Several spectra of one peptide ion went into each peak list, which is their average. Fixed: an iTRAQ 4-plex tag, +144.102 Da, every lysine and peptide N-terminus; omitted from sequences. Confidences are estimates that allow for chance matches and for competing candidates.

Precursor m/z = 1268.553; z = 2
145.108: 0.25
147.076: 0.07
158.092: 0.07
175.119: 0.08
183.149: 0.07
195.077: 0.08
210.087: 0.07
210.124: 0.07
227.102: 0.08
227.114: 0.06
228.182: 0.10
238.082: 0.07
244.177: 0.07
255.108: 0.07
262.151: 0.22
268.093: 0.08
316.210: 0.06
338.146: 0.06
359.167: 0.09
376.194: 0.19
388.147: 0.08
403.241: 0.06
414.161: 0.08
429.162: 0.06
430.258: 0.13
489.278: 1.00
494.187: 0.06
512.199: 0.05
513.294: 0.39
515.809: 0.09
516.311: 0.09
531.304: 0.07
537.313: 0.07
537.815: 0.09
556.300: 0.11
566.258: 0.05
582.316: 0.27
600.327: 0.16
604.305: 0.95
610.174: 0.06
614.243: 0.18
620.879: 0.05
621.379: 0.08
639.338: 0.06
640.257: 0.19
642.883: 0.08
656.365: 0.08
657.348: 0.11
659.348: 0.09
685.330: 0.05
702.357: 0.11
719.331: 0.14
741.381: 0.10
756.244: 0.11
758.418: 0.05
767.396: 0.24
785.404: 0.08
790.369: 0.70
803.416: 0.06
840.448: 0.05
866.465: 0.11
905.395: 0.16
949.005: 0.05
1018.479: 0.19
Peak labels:
145.108,cleaved tag
158.092,y1-NH3+
175.119,y1+
244.177,b1+
262.151,y2+
359.167,y3-NH3+
376.194,y3+
430.258,b2+
489.278,y4+
513.294,b3-H2O+
531.304,b3+
600.327,b4-H3PO4+
604.305,y5+
657.348,b5-H3PO4+
719.331,y6+
785.404,b6-H3PO4+
790.369,y7+
905.395,y8+
1018.479,y9+
Proposed peptide: VWTS[+79.9663]GQVEEYDLDADDINSR - likely, 75%; else VWT[+79.9663]SGQVEEYDLDADDINSR - unlikely, 20%
The peaks do not settle the modification site.

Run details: Material from Plasmodium falciparum was analysed. Fragmentation method: HCD.